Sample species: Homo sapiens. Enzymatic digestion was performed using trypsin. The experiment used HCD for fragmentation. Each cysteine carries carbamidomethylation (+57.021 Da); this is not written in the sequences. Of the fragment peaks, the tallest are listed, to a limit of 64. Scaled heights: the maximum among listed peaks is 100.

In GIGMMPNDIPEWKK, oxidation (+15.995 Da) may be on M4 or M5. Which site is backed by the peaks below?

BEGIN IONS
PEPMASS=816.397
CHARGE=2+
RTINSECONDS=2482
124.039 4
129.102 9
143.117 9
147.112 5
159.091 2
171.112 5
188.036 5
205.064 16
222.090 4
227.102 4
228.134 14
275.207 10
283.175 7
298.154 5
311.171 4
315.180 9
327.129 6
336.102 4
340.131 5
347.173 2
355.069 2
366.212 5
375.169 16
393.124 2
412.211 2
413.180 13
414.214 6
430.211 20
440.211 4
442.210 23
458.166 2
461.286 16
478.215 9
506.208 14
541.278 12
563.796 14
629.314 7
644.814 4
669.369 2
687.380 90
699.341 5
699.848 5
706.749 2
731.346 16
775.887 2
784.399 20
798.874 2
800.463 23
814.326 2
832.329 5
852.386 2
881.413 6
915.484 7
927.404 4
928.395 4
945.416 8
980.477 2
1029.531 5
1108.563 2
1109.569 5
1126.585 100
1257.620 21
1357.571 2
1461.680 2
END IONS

b_4 at 375.169, y_10 2+ at 629.314 and y_10 at 1257.620 can be explained by M4 but not by M5. The site is M4, that is, GIGM(ox)MPNDIPEWKK.

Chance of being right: 99%
Peak labels:
mz,ion
129.102,y_1-H2O
143.117,a_2
147.112,y_1
159.091,immonium W
171.112,b_2
205.064,int(GM(ox))
227.102,int(PE)
228.134,b_3
275.207,y_2
311.171,b_4-CH4SO
315.180,int(WK)
327.129,int(PND)
336.102,int(GM(ox)M)
347.173,a_4
375.169,b_4
413.180,int(PEW)
440.211,int(PNDI)
442.210,b_5-CH4SO
458.166,int(MPND)
461.286,y_3
478.215,a_5
506.208,b_5
541.278,int(PEWK)
563.796,y_9 2+
629.314,y_10 2+
669.369,y_5-H2O
687.380,y_5
699.341,y_12-CH4SO 2+
699.848,y_12-CH4SO 2+ iso1
731.346,y_12 2+
784.399,precursor-CH4SO 2+
800.463,y_6
814.326,b_8-H2O
832.329,b_8
881.413,b_9-CH4SO
915.484,y_7
927.404,b_9-H2O
928.395,b_9-NH3
945.416,b_9
1029.531,y_8
1126.585,y_9
1257.620,y_10
1461.680,y_12